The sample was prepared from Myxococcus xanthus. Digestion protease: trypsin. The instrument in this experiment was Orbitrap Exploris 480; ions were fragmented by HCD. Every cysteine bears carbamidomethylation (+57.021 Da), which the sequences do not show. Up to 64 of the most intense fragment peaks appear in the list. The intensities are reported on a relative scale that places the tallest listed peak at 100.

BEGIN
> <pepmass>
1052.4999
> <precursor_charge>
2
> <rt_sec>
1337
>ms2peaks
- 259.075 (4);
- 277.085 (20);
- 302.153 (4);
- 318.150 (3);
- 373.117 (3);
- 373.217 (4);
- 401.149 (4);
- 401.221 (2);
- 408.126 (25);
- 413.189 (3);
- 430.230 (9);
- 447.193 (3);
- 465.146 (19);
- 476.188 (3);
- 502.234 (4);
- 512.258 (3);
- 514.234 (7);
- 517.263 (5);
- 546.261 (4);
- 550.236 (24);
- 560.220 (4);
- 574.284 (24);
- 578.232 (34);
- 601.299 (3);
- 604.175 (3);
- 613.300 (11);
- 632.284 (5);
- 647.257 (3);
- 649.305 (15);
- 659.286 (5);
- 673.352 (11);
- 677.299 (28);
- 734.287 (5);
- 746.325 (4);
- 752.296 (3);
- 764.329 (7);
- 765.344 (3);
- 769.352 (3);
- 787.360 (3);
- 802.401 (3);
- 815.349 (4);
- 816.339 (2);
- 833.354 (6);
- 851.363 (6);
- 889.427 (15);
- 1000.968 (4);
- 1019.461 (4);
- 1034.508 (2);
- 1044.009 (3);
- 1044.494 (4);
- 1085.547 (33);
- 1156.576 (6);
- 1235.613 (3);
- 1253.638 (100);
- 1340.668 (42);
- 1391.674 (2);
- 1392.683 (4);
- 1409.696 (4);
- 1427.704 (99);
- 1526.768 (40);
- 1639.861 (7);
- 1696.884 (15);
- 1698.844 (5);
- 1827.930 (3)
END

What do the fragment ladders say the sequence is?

Given a precursor m/z of 1052.4999 and a charge of 2+, the neutral mass equals 2102.985 Da.

y ions read from the C-terminal end; the starting point is water plus a proton (19.018):
y? 430.230: +411.212 = residues not identified by this step
y? 517.263: +87.033 = S
y? 574.284: +57.021 = G
y? 673.352: +99.068 = V
y? 802.401: +129.049 = E
y? 889.427: +87.026 = S
y? 1085.547: +196.120 = a mass that would fit P + V
y? 1156.576: +71.029 = A
y? 1253.638: +97.062 = P
y? 1340.668: +87.030 = S
y? 1427.704: +87.036 = S
y? 1526.768: +99.064 = V
y? 1639.861: +113.093 = L/I
y? 1696.884: +57.023 = G
y? 1827.930: +131.046 = M
Remainder from the last y ion to MH+: 276.06 = a mass that would fit E + M(+15.99)

The b-ion series, read from the N-terminus, with a start of 1.007 (one proton):
b2 277.085: +276.078 = a mass that would fit E + M(+15.99)
b3 408.126: +131.041 = M
b4 465.146: +57.020 = G
b5 578.232: +113.086 = L/I
b6 677.299: +99.067 = V
b7 764.329: +87.030 = S
b8 851.363: +87.034 = S
b10 1019.461: +168.098 = a mass that would fit A + P

Result: <gap 276.078>MGLVSSPA<gap 196.120>SEVGS<gap 411.212>, incomplete where a mass is shown. Read L as L or I.

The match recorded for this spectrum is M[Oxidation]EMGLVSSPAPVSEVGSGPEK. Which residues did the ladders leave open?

M[Oxidation]E accounts for the 276.078 gap (calc. 276.078).
PV accounts for the 196.120 gap (calc. 196.121).
GPEK accounts for the 411.212 gap (calc. 411.212).
The whole peptide comes to 2102.986 Da, against 2102.985 measured.

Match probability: 99%
Ions assigned: 259.075 is b_2-H2O | 277.085 is b_2 | 302.153 is internal MGL | 401.149 is b_4-CH4SO | 401.221 is internal MGLV | 408.126 is b_3 | 430.230 is y_4 | 465.146 is b_4 | 514.234 is b_5-CH4SO | 517.263 is y_5 | 550.236 is a_5 | 560.220 is b_5-H2O | 574.284 is y_6 | 578.232 is b_5 | 613.300 is b_6-CH4SO | 649.305 is a_6 | 659.286 is b_6-H2O | 673.352 is y_7 | 677.299 is b_6 | 746.325 is b_7-H2O | 764.329 is b_7 | 787.360 is b_8-CH4SO | 802.401 is y_8 | 833.354 is b_8-H2O | 851.363 is b_8 | 889.427 is y_9 | 1019.461 is b_10 | 1085.547 is y_11 | 1156.576 is y_12 | 1253.638 is y_13 | 1340.668 is y_14 | 1409.696 is y_15-H2O | 1427.704 is y_15 | 1526.768 is y_16 | 1639.861 is y_17 | 1696.884 is y_18 | 1827.930 is y_19